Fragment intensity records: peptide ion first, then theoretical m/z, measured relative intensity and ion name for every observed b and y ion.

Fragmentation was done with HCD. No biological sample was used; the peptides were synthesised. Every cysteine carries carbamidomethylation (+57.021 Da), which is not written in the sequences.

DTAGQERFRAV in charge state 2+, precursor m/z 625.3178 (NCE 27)
758.3428 (0.022) b7
648.3940 (0.029) y5
602.2416 (0.011) b6
567.8044 (1.000) y10 2+
566.7783 (0.032) b10 2+
531.2598 (0.109) b9 2+
517.2805 (0.032) y9 2+
492.2929 (0.029) y4
481.7620 (0.012) y8 2+
473.1991 (0.012) b5
345.2245 (0.019) y3
345.1405 (0.016) b4
324.7007 (0.061) y5 2+
288.1190 (0.008) b3
217.0819 (0.034) b2
189.1234 (0.018) y2
118.0863 (0.006) y1

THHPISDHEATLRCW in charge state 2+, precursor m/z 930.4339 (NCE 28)
1621.7540 (0.047) y13
1484.6951 (0.732) y12
1387.6423 (0.057) y11
1274.5582 (0.071) y10
1187.5262 (0.033) y9
1072.4993 (0.217) y8
1054.4701 (0.027) b9
935.4404 (0.031) y7
925.4275 (0.016) b8
879.9101 (0.052) y14 2+
828.3890 (0.025) b14 2+
811.3806 (1.000) y13 2+
806.3978 (0.064) y6
788.3686 (0.088) b7
748.3737 (0.033) b13 2+
742.8512 (0.271) y12 2+
735.3607 (0.024) y5
694.3248 (0.012) y11 2+
637.7828 (0.018) y10 2+
634.3130 (0.018) y4
586.3096 (0.039) b5
521.2289 (0.034) y3
376.1728 (0.968) b3
365.1278 (0.012) y2
239.1139 (0.360) b2

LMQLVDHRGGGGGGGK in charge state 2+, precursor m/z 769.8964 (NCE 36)
1166.6025 (0.153) y13
1053.5184 (0.462) y12
954.4500 (0.421) y11
839.4231 (1.000) y10
713.3544 (0.162) y15 2+
702.3641 (0.146) y9
639.8222 (0.100) b13 2+
546.2631 (0.092) y8
420.2152 (0.182) y10 2+
373.1904 (0.436) b3
245.1318 (0.119) b2
204.1343 (0.114) y2
147.1128 (0.567) y1

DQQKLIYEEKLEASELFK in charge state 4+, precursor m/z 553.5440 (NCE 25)
823.4196 (0.030) y7
799.9193 (0.081) y13 2+
743.3772 (1.000) y12 2+
726.4145 (0.176) b6
699.3807 (0.064) y17 3+
694.3770 (0.072) y6
661.8455 (0.281) y11 2+
656.6945 (0.286) y16 3+
623.3399 (0.049) y5
614.0082 (0.064) y15 3+
613.3304 (0.397) b5
597.3243 (0.136) y10 2+
533.6152 (0.029) y13 3+
532.8030 (0.030) y9 2+
509.7638 (0.024) b8 2+
506.5997 (0.017) b12 3+
500.2463 (0.105) b4
495.9206 (0.191) y12 3+
445.2425 (0.020) b7 2+
407.2653 (0.034) y3
372.1514 (0.028) b3
363.7109 (0.042) b6 2+
307.1689 (0.030) b5 2+
294.1812 (0.023) y2
244.0928 (0.141) b2
147.1128 (0.061) y1

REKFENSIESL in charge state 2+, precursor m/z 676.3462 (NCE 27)
1133.5586 (0.594) b9
1004.5160 (1.000) b8
891.4319 (0.276) b7
804.3999 (0.224) b6
690.3569 (0.252) b5
610.7990 (0.737) b10 2+
567.2829 (0.979) b9 2+
561.3143 (0.106) b4
502.7616 (0.277) b8 2+
446.2196 (0.194) b7 2+
414.2459 (0.088) b3
348.1765 (0.210) y3
219.1339 (0.521) y2
132.1019 (0.227) y1

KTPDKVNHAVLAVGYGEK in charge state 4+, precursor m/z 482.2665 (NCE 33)
935.5197 (0.008) y9
836.4512 (0.057) y8
723.3672 (0.188) y7
715.9094 (0.008) b14 2+
669.3930 (0.007) b6
652.3301 (0.271) y6
637.8644 (0.184) b12 2+
602.3458 (0.214) b11 2+
572.3115 (0.016) y11 2+
570.3246 (0.006) b5
553.2617 (1.000) y5
545.8038 (0.418) b10 2+
496.2696 (0.321) b9 2+
468.2635 (0.021) y9 2+
460.7511 (0.087) b8 2+
458.6015 (0.006) b13 3+
442.2296 (0.033) b4
418.7292 (0.011) y8 2+
401.8997 (0.014) b11 3+
364.2050 (0.032) b10 3+
333.1768 (0.385) y3
331.1822 (0.050) b9 3+
326.6687 (0.042) y6 2+
307.5031 (0.020) b8 3+
277.1345 (0.007) y5 2+
276.1554 (0.065) y2
248.6237 (0.034) y4 2+
230.1499 (0.163) b2
147.1128 (0.221) y1

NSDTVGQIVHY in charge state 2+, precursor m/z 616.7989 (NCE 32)
1118.5476 (0.045) y10
1051.5167 (0.011) b10
1031.5156 (0.247) y9
916.4887 (0.251) y8
815.4410 (0.340) y7
716.3726 (0.933) y6
659.3511 (0.063) y5
531.2925 (0.152) y4
517.2253 (0.012) b5
418.2085 (0.274) y3
418.1569 (0.184) b4
408.2242 (0.013) y7 2+
319.1401 (1.000) y2
317.1092 (0.135) b3
202.0822 (0.477) b2
182.0812 (0.018) y1

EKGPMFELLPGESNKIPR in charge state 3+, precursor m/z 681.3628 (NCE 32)
1630.8622 (0.004) y14
1499.8217 (0.003) y13
1352.7533 (0.011) y12
1223.7107 (0.025) y11
1110.6266 (0.065) y10
1045.5387 (0.064) b9
997.5425 (0.795) y9
932.4546 (0.120) b8
900.4897 (0.125) y8
892.9718 (0.152) y16 2+
864.4611 (0.051) y15 2+
843.4683 (0.040) y7
819.3705 (0.082) b7
815.9347 (0.021) y14 2+
750.4145 (0.059) y13 2+
714.4257 (0.101) y6
690.3279 (0.022) b6
676.8802 (0.050) y12 2+
627.3937 (0.040) y5
612.3589 (0.027) y11 2+
555.8170 (0.093) y10 2+
543.2595 (0.011) b5
523.2729 (0.003) b9 2+
513.3508 (0.041) y4
499.2749 (1.000) y9 2+
466.7310 (0.016) b8 2+
450.7485 (0.045) y8 2+
422.2378 (0.022) y7 2+
410.1889 (0.017) b7 2+
385.2558 (0.063) y3
357.7165 (0.039) y6 2+
315.1663 (0.039) b3
314.2005 (0.008) y5 2+
272.1717 (0.124) y2
258.1448 (0.021) b2
257.1790 (0.005) y4 2+
175.1190 (0.022) y1

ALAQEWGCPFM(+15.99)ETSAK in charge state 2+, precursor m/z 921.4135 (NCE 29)
1458.6028 (0.210) y12
1329.5602 (0.461) y11
1143.4810 (0.848) y10
1086.4595 (0.243) y9
926.4288 (1.000) y8
916.3982 (0.094) b8
829.3760 (0.066) y7
756.3675 (0.075) b7
699.3461 (0.102) b6
682.3076 (0.144) y6
572.2441 (0.062) y10 2+
535.2722 (0.105) y5
513.2667 (0.208) b5
406.2296 (0.170) y4
384.2242 (0.109) b4
305.1819 (0.119) y3
256.1656 (0.164) b3
218.1499 (0.093) y2
185.1284 (0.389) b2
147.1128 (0.201) y1

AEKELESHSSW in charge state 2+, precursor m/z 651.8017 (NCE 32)
1231.5590 (0.016) y10
1102.5164 (0.388) y9
1098.5062 (0.102) b10
1011.4742 (0.193) b9
974.4214 (0.659) y8
924.4421 (0.225) b8
845.3788 (0.591) y7
787.3832 (0.131) b7
732.2947 (0.370) y6
700.3512 (0.179) b6
616.2831 (0.162) y10 2+
603.2521 (0.558) y5
571.3086 (0.229) b5
551.7618 (1.000) y9 2+
549.7567 (0.229) b10 2+
516.2201 (0.379) y4
506.2407 (0.328) b9 2+
462.7247 (0.322) b8 2+
458.2245 (0.576) b4
379.1612 (0.123) y3
329.1819 (0.184) b3
292.1292 (0.511) y2
205.0972 (0.712) y1
201.0870 (0.383) b2

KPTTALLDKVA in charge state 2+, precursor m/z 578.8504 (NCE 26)
1028.5986 (0.146) y10
968.5775 (0.223) b9
931.5459 (0.054) y9
840.4825 (0.300) b8
830.4982 (0.014) y8
729.4505 (0.025) y7
725.4556 (0.191) b7
658.4134 (0.022) y6
612.3715 (0.089) b6
545.3293 (0.026) y5
534.3266 (1.000) b10 2+
514.8030 (0.070) y10 2+
499.2875 (0.036) b5
484.7924 (0.171) b9 2+
432.2453 (0.027) y4
428.2504 (0.018) b4
327.2027 (0.012) b3
317.2183 (0.073) y3
226.1550 (0.093) b2
189.1234 (0.102) y2

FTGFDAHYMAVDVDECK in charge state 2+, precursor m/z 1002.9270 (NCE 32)
1552.6406 (0.064) y13
1366.5765 (0.194) y11
1355.5725 (0.242) b12
1240.5455 (0.090) b11
1229.5177 (0.366) y10
1141.4772 (0.238) b10
1070.4401 (0.179) b9
1066.4543 (0.393) y9
939.3995 (0.251) b8
935.4139 (0.317) y8
878.8689 (0.075) y15 2+
864.3768 (0.179) y7
776.3362 (0.512) b7
765.3083 (0.467) y6
683.7919 (0.083) y11 2+
650.2814 (0.440) y5
551.2130 (0.446) y4
436.1860 (0.340) y3
307.1435 (1.000) y2
249.1234 (0.155) b2
147.1128 (0.187) y1

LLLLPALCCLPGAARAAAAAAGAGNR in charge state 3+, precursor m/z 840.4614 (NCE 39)
1255.6614 (0.028) y15
1147.1045 (0.039) y24 2+
1090.5624 (0.065) y23 2+
1034.0204 (0.602) y22 2+
985.4940 (0.094) y21 2+
949.9755 (0.110) y20 2+
900.4646 (0.049) y11
893.4334 (0.164) y19 2+
829.4275 (0.044) y10
813.4181 (0.104) y18 2+
758.3904 (0.041) y9
733.4028 (0.052) y17 2+
687.3533 (0.056) y8
676.8607 (0.249) y16 2+
628.3344 (0.041) y15 2+
616.3162 (0.043) y7
545.2791 (0.021) y6
474.2419 (0.031) y5
340.2595 (0.272) b3
227.1754 (1.000) b2
175.1190 (0.338) y1

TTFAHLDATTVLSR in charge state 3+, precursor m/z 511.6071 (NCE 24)
1158.5790 (0.009) b11
1059.5105 (0.034) b10
975.5469 (0.030) y9
958.4629 (0.048) b9
862.4629 (0.049) y8
857.4152 (0.093) b8
786.3781 (0.028) b7
747.4359 (0.038) y7
716.3832 (0.184) y13 2+
676.3988 (0.066) y6
671.3511 (0.012) b6
665.8593 (1.000) y12 2+
636.3351 (0.008) b12 2+
592.3251 (0.104) y11 2+
579.7931 (0.016) b11 2+
575.3511 (0.312) y5
558.2671 (0.018) b5
556.8066 (0.140) y10 2+
530.2589 (0.032) b10 2+
488.2771 (0.029) y9 2+
479.7351 (0.054) b9 2+
474.3035 (0.331) y4
429.2112 (0.038) b8 2+
393.6927 (0.029) b7 2+
375.2350 (0.486) y3
350.1711 (0.004) b3
338.7030 (0.038) y6 2+
336.1792 (0.007) b6 2+
288.1792 (0.081) y5 2+
279.6372 (0.004) b5 2+
262.1510 (0.116) y2
237.6554 (0.059) y4 2+
203.1026 (0.298) b2
188.1212 (0.013) y3 2+